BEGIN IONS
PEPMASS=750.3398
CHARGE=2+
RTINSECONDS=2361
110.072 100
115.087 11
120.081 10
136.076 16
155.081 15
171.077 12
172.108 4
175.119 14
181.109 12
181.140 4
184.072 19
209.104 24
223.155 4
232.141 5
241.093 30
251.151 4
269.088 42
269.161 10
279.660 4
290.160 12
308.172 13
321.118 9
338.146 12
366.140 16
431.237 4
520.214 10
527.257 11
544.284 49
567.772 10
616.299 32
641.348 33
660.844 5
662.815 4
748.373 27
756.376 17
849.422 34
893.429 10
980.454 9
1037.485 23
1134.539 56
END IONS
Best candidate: GD[Dehydrated]GGPPGMTGFP[Oxidation]GAAGR (prob. 0.40)
Peak labels: immonium F = 120.081 | internal GP = 155.081 | internal P[Oxidation]G = 171.077 | y1 = 175.119 | a3 = 184.072 | y2 = 232.141 | a4 = 241.093 | b4 = 269.088 | a5 = 338.146 | b5 = 366.140 | y5 = 431.237 | b7 = 520.214 | y6-NH3 = 527.257 | y6 = 544.284 | y12^2 = 567.772 | y13^2 = 616.299 | y8 = 748.373 | y9 = 849.422 | y10 = 980.454 | y11 = 1037.485 | y12 = 1134.539

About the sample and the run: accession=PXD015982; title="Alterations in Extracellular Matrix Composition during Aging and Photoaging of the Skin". The sample is from Homo sapiens. Recorded for this sample: material: skin, forearm (sun-exposed). Digested with trypsin. Spectra were acquired on LTQ Orbitrap Velos.